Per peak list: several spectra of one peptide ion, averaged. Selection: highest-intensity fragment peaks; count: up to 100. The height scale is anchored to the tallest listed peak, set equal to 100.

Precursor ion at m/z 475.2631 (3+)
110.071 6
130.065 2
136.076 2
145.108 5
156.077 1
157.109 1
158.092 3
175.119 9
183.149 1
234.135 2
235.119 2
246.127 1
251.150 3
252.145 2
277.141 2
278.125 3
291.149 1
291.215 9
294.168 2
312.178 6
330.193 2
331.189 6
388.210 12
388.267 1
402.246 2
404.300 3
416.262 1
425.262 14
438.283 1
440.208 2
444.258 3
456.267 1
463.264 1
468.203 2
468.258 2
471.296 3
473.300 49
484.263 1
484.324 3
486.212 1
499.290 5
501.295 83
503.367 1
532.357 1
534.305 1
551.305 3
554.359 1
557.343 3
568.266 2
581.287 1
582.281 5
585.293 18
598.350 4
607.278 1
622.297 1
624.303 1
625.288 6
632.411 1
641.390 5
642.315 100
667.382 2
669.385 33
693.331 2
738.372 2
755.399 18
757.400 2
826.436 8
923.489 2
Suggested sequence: [iTRAQ4plex]-WGIPAIGC[Carbamidomethyl]LHR (confidence 99%)
Formula: C62[13C]3H102N19[15N]O14S
Calculated mass: 1422.7676 Da
Share of listed intensity explained: 82%
Ion assignments:
- 110.07: Imm-H
- 145.11: whole tag
- 157.11: y1-H2O
- 158.09: y1-NH3
- 175.12: y1
- 251.15: int LH
- 294.17: y2-H2O
- 312.18: y2
- 331.19: b1
- 388.21: b2
- 425.26: y3
- 468.20: int GC[Carbamidomethyl]LH
- 473.30: a3
- 501.30: b3
- 568.27: y4-NH3
- 585.29: y4
- 598.35: b4
- 625.29: y5-NH3
- 641.39: a5
- 642.32: y5
- 669.39: b5
- 738.37: y6-NH3
- 755.40: y6
- 826.44: y7
- 923.49: y8

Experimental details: Sampled organism(s): Plasmodium falciparum. Fragmentation method: HCD.